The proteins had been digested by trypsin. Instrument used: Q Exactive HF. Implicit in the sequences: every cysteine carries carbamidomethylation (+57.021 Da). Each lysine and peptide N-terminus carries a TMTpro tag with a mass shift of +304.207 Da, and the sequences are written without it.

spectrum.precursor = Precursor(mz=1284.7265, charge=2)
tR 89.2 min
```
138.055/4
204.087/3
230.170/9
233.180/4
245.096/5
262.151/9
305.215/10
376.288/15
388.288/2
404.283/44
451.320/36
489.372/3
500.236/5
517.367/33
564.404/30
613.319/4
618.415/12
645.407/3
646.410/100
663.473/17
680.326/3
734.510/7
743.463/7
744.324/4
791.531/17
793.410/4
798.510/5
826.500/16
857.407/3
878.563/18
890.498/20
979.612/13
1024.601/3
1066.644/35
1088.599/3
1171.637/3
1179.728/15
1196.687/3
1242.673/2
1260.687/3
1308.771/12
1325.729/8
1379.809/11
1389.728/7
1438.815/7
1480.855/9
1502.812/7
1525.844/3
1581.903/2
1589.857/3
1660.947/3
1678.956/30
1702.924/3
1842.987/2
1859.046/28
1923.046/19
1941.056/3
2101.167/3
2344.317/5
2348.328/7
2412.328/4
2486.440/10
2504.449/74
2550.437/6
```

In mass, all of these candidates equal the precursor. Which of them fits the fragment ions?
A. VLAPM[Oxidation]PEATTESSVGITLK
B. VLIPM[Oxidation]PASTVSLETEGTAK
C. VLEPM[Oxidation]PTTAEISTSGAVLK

It is C, VLEPM[Oxidation]PTTAEISTSGAVLK.

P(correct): 0.99
Peak assignments:
| m/z | ion |
|---|---|
| 245.096 | int PM[Oxidation] |
| 305.215 | whole tag |
| 376.288 | a1 |
| 404.283 | b1 |
| 451.320 | y1 |
| 489.372 | a2 |
| 500.236 | int PTTAE |
| 517.367 | b2 |
| 564.404 | y2 |
| 613.319 | int PTTAEI |
| 618.415 | a3 |
| 646.410 | b3 |
| 663.473 | y3 |
| 734.510 | y4 |
| 743.463 | b4 |
| 791.531 | y5 |
| 826.500 | b5-CH4SO |
| 878.563 | y6 |
| 890.498 | b5 |
| 979.612 | y7 |
| 1024.601 | b7-CH4SO |
| 1066.644 | y8 |
| 1088.599 | b7 |
| 1171.637 | b8-H2O |
| 1179.728 | y9 |
| 1196.687 | b9-CH4SO |
| 1242.673 | b9-H2O |
| 1260.687 | b9 |
| 1308.771 | y10 |
| 1325.729 | b10-CH4SO |
| 1379.809 | y11 |
| 1389.728 | b10 |
| 1438.815 | b11-CH4SO |
| 1480.855 | y12 |
| 1502.812 | b11 |
| 1525.844 | b12-CH4SO |
| 1581.903 | y13 |
| 1589.857 | b12 |
| 1660.947 | y14-H2O |
| 1678.956 | y14 |
| 1859.046 | y16-CH4SO |
| 1923.046 | y16 |
| 1941.056 | b17-CH4SO |
| 2101.167 | y18-CH4SO |